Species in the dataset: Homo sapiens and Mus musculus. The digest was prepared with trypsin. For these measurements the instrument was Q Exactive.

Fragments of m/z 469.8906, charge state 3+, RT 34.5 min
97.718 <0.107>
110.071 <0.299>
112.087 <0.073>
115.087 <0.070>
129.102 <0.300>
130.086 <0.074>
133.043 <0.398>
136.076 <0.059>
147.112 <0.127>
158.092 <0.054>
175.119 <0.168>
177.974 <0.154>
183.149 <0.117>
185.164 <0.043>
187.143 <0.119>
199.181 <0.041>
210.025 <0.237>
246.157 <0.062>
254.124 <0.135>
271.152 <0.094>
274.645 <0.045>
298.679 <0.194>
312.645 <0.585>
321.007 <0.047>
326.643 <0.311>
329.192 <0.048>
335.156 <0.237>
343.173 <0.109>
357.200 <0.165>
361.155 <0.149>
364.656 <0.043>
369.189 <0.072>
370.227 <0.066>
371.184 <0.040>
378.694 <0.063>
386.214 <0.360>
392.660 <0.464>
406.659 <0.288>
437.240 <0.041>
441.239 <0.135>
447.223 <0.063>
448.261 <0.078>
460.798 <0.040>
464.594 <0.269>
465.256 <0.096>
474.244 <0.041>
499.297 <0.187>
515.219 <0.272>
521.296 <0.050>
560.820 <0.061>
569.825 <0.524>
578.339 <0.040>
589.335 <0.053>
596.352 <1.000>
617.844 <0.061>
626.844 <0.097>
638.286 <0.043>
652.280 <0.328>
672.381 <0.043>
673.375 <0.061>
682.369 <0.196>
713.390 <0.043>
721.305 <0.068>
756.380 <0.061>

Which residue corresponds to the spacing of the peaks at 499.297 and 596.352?
The gap comes to 97.055. The residue that fits is proline (P), residue mass 97.053.

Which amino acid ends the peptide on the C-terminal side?
Arginine, written R.

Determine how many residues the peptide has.
Number of residues: 13.

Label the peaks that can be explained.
{"y1 +R": 175.119, "y3 +PG": 329.192, "y4 +G": 386.214, "y5 +L": 499.297, "y6 +P": 596.352, "y6++": 298.679, "y7 +C[Carbamidomethyl]": 756.380, "y7++": 378.694, "y8++ +H": 447.223, "b3 +ARN[Deamidated]": 343.173, "b5 +GD": 515.219, "b6 +H": 652.280, "b6++": 326.643, "b7++ +C[Carbamidomethyl]": 406.659, "y1-NH3": 158.092, "y4-NH3": 369.189, "Imm-H": 110.071, "Imm-R-NH3": 112.087, "Imm-C(cam)": 133.043}

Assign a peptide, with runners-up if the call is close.
ARN[Deamidated]GDHC[Carbamidomethyl]PLGPGR (0.95)